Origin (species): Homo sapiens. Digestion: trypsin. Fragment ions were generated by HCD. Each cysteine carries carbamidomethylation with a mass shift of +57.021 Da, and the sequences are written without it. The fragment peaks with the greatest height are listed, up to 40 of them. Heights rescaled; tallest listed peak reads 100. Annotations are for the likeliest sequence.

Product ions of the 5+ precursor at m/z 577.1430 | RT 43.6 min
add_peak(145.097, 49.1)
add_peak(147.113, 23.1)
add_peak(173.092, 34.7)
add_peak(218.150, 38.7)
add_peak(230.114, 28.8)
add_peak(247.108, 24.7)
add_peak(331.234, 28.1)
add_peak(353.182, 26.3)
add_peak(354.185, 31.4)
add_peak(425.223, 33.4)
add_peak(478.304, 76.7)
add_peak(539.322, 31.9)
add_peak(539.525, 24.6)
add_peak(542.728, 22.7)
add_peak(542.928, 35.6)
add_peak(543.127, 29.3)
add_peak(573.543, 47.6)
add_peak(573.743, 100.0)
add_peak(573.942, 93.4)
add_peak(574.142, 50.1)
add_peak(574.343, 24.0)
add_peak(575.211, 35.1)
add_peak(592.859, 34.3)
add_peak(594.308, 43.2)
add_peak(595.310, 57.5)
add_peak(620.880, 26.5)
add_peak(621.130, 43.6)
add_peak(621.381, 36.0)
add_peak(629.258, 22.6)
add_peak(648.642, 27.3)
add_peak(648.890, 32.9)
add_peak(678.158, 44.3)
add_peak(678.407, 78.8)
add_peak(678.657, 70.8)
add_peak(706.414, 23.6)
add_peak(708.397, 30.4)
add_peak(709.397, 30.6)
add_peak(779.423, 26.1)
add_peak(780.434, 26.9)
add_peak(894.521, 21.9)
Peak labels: 573.743 (precursor-NH3⁵⁺), 573.942 (precursor-NH3⁵⁺ M+1), 574.142 (precursor-NH3⁵⁺ M+2), 145.097 (a2), 573.543 (precursor-H2O⁵⁺), 542.928 (y24⁵⁺ M+1), 173.092 (b2), 543.127 (y24⁵⁺ M+2), 574.343 (precursor-NH3⁵⁺ M+3), 542.728 (y24⁵⁺)
Proposed sequence: TATQLAVNKIKEIAVTVKKADKVEQR
Conf.: 0.60